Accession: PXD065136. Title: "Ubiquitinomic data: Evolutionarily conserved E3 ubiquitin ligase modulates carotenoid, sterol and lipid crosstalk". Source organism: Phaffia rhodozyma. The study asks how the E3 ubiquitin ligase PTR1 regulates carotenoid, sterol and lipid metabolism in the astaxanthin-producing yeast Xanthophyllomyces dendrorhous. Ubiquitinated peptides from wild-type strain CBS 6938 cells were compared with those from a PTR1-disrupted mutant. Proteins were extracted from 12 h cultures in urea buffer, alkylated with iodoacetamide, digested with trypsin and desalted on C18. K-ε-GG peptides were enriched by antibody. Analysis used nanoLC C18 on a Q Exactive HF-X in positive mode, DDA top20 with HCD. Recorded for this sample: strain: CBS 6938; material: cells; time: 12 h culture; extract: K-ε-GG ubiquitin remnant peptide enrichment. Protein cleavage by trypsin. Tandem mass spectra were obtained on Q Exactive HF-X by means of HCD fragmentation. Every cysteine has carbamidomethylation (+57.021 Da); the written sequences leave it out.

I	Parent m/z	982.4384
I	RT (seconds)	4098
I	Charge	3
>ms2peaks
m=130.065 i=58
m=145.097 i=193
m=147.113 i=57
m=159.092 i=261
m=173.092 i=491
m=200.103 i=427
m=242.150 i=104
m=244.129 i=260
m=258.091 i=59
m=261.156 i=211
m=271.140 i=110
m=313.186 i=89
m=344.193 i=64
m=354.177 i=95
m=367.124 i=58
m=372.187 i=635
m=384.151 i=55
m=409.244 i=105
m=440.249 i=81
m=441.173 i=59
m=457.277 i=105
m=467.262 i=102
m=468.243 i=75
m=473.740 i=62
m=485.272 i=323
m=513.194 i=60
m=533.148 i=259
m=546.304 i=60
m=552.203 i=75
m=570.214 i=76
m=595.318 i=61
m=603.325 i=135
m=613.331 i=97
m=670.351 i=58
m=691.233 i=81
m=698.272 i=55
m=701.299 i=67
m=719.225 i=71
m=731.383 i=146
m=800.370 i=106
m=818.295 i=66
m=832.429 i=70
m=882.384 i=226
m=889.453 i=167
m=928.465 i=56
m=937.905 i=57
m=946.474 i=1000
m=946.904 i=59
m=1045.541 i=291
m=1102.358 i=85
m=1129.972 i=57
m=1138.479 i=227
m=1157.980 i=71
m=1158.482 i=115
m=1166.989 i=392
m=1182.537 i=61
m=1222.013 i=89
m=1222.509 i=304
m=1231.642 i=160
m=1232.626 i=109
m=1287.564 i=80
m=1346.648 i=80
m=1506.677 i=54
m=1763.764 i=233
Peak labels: 147.113 = y1, 409.244 = y3, 546.304 = y4, 603.325 = y5, 731.383 = y7, 832.429 = y8, 889.453 = y9, 946.474 = y10, 473.740 = y10²⁺, 1045.541 = y11, 1346.648 = y13, 1506.677 = y14, 1763.764 = y16, 882.384 = y16²⁺, 946.904 = y17²⁺, 1138.479 = y21²⁺, 1166.989 = y22²⁺, 1287.564 = y24²⁺, 173.092 = b2, 244.129 = b3, 372.187 = b4, 485.272 = b5, 613.331 = b6, 670.351 = b7, 1182.537 = b12, 928.465 = y10-H2O, 937.905 = y17-H2O²⁺, 1129.972 = y21-NH3²⁺, 1157.980 = y22-H2O²⁺, 1158.482 = y22-NH3²⁺, 1222.013 = y23-H2O²⁺, 1222.509 = y23-NH3²⁺, 354.177 = b4-H2O, 467.262 = b5-H2O, 468.243 = b5-NH3, 595.318 = b6-H2O, 145.097 = a2, 344.193 = a4, 457.277 = a5, 200.103 = int. AQ, 242.150 = int. QI, 258.091 = int. PC, 271.140 = int. AAQ, 313.186 = int. AQI, 384.151 = int. PNGD, 513.194 = int. PNGDE, 533.148 = int. PCCD, 719.225 = int. PCCDW, 818.295 = int. PCCDWV, 159.092 = imm(W)
Hits:
1) TAAQIQGPNGDEPCCDWVGGTGAGHYVK - 99%
PTMs: only the fixed ones; Molecular formula: C124H185N37O43S2; Matched intensity: 87%; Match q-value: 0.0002; Protein: 6-phosphogluconate dehydrogenase, decarboxylating (A0A0F7SL06); Protein positions: 159-186; Measured neutral mass: 2944.293 Da; Residues whose order the peaks leave open: T1-A2, P8-D11, P13-C14, D16-W17, G22-A23, Y26-V27